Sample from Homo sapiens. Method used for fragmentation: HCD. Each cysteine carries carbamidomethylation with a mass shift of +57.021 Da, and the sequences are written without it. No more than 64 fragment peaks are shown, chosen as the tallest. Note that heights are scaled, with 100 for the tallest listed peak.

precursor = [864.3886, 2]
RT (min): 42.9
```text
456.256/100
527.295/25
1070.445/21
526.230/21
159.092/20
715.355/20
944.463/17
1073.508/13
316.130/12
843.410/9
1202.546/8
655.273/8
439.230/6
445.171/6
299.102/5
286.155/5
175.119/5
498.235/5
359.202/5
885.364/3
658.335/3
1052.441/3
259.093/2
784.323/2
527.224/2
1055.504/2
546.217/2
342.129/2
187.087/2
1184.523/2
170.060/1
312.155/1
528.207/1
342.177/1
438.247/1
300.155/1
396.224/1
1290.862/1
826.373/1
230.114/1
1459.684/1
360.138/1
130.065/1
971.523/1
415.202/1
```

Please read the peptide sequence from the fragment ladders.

The precursor m/z of 864.3886 at charge 2+ translates to a neutral mass of 1726.763 Da.

Start at 19.018 (water plus a proton) and follow the y series from the C-terminus:
y1 175.119: +156.101 = R
y3 359.202: +184.083 = a gap (could be P + S, in either order)
y4 456.256: +97.054 = P
y5 527.295: +71.039 = A
y6 658.335: +131.040 = M
y7 715.355: +57.020 = G
y8 843.410: +128.055 = Q
y9 944.463: +101.053 = T
y10 1073.508: +129.045 = E
y11 1202.546: +129.038 = E
From the last y ion to the intact peptide (MH+): 525.22 = a gap, not read here

b ions read from the N-terminal end; the starting point is a proton (1.007):
b(n) 526.230: +525.223 = a gap, not read here
b(n) 655.273: +129.043 = E
b(n) 784.323: +129.050 = E
b(n) 885.364: +101.041 = T
b(n) 1070.445: +185.081 = a gap (could be A + N, or G + Q, in either order)

These steps get as far as {525.223}EETQGMAP{184.083}R, leaving the gaps open.

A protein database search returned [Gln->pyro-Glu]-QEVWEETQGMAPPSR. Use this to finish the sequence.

[Gln->pyro-Glu]-QEVW weighs 525.222, for the gap of 525.223.
PS weighs 184.085, for the gap of 184.083.
Its calculated mass is 1726.762 Da, and the precursor gives 1726.763.

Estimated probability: 0.99
What each peak is: 159.092 = immonium W | 175.119 = y1 | 230.114 = int. TQ | 259.093 = int. EE | 286.155 = int. VW | 312.155 = a3 | 316.130 = int. WE | 342.129 = int. EET-H2O | 342.177 = y3-NH3 | 359.202 = y3 | 360.138 = int. EET | 415.202 = int. EVW | 438.247 = y4-H2O | 439.230 = y4-NH3 | 445.171 = int. WEE | 456.256 = y4 | 498.235 = a4 | 526.230 = b4 | 527.295 = y5 | 546.217 = int. WEET | 655.273 = b5 | 658.335 = y6 | 715.355 = y7 | 784.323 = b6 | 843.410 = y8 | 885.364 = b7 | 944.463 = y9 | 1052.441 = b9-H2O | 1055.504 = y10-H2O | 1070.445 = b9 | 1073.508 = y10 | 1202.546 = y11